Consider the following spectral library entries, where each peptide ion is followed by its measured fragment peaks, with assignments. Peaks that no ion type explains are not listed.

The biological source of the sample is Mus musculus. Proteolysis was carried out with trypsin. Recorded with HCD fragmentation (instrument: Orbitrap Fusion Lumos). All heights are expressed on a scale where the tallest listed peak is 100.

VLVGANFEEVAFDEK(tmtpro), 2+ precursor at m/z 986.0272
120.081	24	Imm-F
185.165	47	a2
213.160	54	b2
228.135	26	VGA internal
243.109	11	GAN internal
270.182	15	LVG internal
305.215	45	intact tag
333.157	8	ANF internal
341.218	12	LVGA internal
342.179	16	VGAN internal
390.178	11	GANF internal
406.161	12	FEE internal
451.321	100	y1
562.354	18	y2-H2O
580.364	81	y2
695.391	61	y3
824.445	10	y4-H2O
842.461	67	y4
913.496	86	y5
1012.567	32	y6
1141.608	19	y7
1270.655	18	y8
1417.718	14	y9
Posterior probability: 99%

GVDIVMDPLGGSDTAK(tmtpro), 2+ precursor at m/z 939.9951
157.097	16	b2
272.124	97	b3
305.215	24	intact tag
326.172	12	DPL internal
328.187	22	VDI internal
357.213	37	a4
385.210	46	b4
451.321	77	y1
522.358	28	y2
575.328	13	y9++
623.405	45	y3
738.433	11	y4
825.464	26	y5
882.489	22	y6
1149.647	100	y9
1264.661	12	y10
1395.703	13	y11
Posterior probability: 99%

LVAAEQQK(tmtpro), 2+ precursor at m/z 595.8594
101.071	7	Imm-Q
185.165	44	a2
213.160	50	b2
272.124	13	AAE internal
284.197	36	b3
305.214	13	intact tag
400.183	7	AAEQ internal
451.320	100	y1
466.265	23	b5-H2O
561.368	9	y2-H2O
562.351	24	y2-NH3
579.379	53	y2
690.409	25	y3-NH3
707.436	25	y3
818.472	11	y4-H2O
836.478	25	y4
907.520	16	y5
978.553	18	y6
Posterior probability: 99%

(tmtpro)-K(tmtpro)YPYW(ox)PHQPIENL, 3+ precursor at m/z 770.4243
110.072	14	Imm-H
305.215	12	intact tag
340.187	16	PIE internal
357.178	7	y3-H2O
363.178	21	PHQ internal
369.262	11	b1++
450.794	36	b2++
454.230	9	PIEN internal
580.853	89	b4++
585.325	18	y5
681.890	100	b5++
695.378	9	y6-H2O
737.521	10	b1
798.946	18	b7++
862.976	8	b8++
863.479	9	b8++ isotope
900.584	13	b2
1132.702	7	a4
1160.696	11	b4
Posterior probability: 85%

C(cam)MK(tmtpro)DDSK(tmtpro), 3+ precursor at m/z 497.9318
104.053	6	Imm-M
264.084	64	a2
292.079	15	b2
305.215	91	intact tag
362.694	27	b3++
411.202	4	b4-H2O++
420.207	5	b4++
451.320	61	y1
520.342	5	y2-H2O
538.353	100	y2
591.853	9	y5-H2O++
600.859	54	y5++
635.368	6	y3-H2O
653.380	37	y3
663.364	34	K(tmtpro)DD internal
666.379	8	y6++
679.377	11	MK(tmtpro)D internal
707.356	6	b3-NH3
750.396	11	y4-H2O
768.407	41	y4
794.401	7	MK(tmtpro)DD internal
Posterior probability: 99%